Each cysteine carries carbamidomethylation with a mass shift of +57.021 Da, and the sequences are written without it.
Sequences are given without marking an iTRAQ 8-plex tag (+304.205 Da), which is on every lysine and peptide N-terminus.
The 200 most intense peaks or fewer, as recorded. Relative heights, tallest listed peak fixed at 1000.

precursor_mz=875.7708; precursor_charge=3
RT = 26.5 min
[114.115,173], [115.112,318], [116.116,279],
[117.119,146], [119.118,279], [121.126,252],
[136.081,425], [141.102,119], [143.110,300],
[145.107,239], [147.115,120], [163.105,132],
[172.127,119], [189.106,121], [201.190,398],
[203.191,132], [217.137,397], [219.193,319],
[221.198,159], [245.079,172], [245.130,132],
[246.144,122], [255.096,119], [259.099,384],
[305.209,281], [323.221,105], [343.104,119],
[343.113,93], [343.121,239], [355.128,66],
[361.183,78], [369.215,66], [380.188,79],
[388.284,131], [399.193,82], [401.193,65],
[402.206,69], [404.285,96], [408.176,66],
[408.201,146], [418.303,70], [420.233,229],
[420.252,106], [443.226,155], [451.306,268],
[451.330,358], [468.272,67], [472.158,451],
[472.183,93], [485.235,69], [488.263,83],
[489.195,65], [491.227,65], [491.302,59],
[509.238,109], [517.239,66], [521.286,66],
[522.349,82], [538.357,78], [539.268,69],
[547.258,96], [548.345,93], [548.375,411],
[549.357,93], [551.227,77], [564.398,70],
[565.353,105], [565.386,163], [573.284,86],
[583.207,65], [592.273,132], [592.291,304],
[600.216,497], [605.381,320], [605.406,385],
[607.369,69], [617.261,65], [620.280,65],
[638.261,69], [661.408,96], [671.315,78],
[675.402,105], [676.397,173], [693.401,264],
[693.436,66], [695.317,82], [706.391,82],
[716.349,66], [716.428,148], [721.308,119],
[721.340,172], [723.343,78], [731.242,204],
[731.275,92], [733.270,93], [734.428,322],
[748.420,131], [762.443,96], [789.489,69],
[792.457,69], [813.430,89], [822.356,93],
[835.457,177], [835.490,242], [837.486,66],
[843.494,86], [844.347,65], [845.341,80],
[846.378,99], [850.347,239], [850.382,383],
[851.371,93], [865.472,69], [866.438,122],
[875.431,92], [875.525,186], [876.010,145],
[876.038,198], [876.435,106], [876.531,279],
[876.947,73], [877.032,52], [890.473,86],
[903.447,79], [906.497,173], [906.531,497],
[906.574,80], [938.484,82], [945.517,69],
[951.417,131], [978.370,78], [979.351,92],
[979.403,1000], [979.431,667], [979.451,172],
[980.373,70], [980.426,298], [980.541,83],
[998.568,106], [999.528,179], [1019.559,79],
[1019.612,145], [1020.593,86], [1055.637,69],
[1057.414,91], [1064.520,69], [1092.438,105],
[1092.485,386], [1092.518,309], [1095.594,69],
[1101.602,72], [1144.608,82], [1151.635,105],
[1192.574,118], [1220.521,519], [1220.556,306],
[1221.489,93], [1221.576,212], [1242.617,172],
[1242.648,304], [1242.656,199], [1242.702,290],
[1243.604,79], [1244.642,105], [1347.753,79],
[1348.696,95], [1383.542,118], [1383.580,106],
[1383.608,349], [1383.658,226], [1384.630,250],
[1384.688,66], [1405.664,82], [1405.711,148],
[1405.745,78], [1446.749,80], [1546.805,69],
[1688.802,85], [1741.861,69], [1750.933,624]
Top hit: DGDEEEIQYPFYTEGPK
Confidence: high
Other possibilities: none close
Elemental formula: C104[13C]14H173N25[15N]2O40
Mass error: +6.2 ppm
Backbone bonds with an ion: 13 of 16
Observed mass: 2624.291 Da
Marked peaks: y1 (451.306) | y2 (548.375) | y3 (605.381) | y4 (734.428) | y5 (835.490) | y8 (1242.656) | y9 (1405.711) | b1 (420.233) | b3 (592.291) | b4 (721.340) | b5 (850.382) | b6 (979.403) | b7 (1092.485) | b8 (1220.556) | b9 (1383.608) | y4-H2O (716.428) | y6-H2O (980.541) | a6 (951.417) | PFYT internal (509.238) | intact tag (305.209) | tag reporter (114.115) | tag reporter (115.112) | tag reporter (116.116) | tag reporter (117.119) | tag reporter (119.118)

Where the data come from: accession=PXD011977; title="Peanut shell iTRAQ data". organism=Arachis hypogaea. Sample details: run type: fraction series; material: shell; extract: high-pH reversed-phase peptide fraction; itraq channels: mixed treatment conditions. Digestion: trypsin. Recorded on TripleTOF 5600.